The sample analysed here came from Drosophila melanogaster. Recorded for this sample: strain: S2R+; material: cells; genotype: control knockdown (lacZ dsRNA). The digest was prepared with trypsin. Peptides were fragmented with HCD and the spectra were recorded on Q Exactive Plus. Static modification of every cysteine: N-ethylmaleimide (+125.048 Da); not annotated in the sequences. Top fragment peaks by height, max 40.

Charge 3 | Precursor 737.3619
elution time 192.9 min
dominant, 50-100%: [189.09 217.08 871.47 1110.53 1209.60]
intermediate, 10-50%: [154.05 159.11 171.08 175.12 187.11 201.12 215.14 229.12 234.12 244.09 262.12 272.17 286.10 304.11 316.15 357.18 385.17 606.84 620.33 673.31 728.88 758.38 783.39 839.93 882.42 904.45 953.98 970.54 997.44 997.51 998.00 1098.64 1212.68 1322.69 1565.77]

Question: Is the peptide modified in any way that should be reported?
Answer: Nope.

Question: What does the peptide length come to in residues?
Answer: A total of 19 residues.

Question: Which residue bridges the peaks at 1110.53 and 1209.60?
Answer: The distance between the peaks is 99.07, which fits the residue mass of valine (V), 99.07.

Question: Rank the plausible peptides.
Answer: SESVEINELVLDFDEESKK
P(correct): 99%

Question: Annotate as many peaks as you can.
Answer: 189.09 is a2 | 217.08 is b2 | 1110.53 is y9 | 1209.60 is y10 | 998.00 is y17^2 M+1 | 904.45 is y15^2 | 286.10 is b3-H2O | 357.18 is internal EIN | 839.93 is y14^2 | 159.11 is internal SV-CO | 997.51 is y17^2 | 882.42 is y7 | 783.39 is y13^2 | 997.44 is y8 | 304.11 is b3 | 1322.69 is y11 | 316.15 is internal ESV | 1565.77 is y13 | 244.09 is internal NE | 187.11 is internal SV | 385.17 is b4-H2O | 953.98 is y16^2 | 229.12 is internal VE | 201.12 is internal VE-CO | 620.33 is y5
Apparently also in the isolation window: NFNKVIECLLR/2 at m/z 737.40, with 175.12 is y1 | 262.12 is b2 | 758.38 is y5 | 871.47 is y6 | 970.54 is y7 | 1098.64 is y8 | 1212.68 is y9